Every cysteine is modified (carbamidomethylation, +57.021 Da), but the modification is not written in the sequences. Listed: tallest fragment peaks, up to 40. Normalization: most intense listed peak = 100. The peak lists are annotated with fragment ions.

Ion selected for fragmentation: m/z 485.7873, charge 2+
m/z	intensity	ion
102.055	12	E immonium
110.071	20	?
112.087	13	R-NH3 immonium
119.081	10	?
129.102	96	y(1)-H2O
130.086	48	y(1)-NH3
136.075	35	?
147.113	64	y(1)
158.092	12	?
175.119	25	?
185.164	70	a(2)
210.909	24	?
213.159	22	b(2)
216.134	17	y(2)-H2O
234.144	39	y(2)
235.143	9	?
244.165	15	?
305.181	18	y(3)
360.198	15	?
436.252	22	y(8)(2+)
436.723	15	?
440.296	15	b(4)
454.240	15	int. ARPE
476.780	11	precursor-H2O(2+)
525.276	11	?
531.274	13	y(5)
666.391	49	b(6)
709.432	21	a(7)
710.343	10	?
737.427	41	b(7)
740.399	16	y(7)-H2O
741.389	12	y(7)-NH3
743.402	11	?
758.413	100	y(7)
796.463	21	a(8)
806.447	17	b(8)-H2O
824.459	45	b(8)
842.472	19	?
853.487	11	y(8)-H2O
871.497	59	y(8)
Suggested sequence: VLARPEASK
Match confidence: 0.99
Other contenders: none in contention
Modifications: none; Molecular formula: C42H75N13O13; Calculated mass: 969.5607 Da; Intensity explained: 79%; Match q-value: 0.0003; Neutral mass: 969.560 Da; Order not fixed by the main ion series: A3-R4, P5-E6

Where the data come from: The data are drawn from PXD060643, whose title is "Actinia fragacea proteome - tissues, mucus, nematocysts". This sample is of Actinia fragacea origin. Sample details: material: nematocysts; extract: SDT buffer protein extract, trypsin digest. The enzyme used for digestion was trypsin. These spectra were measured on Q Exactive HF.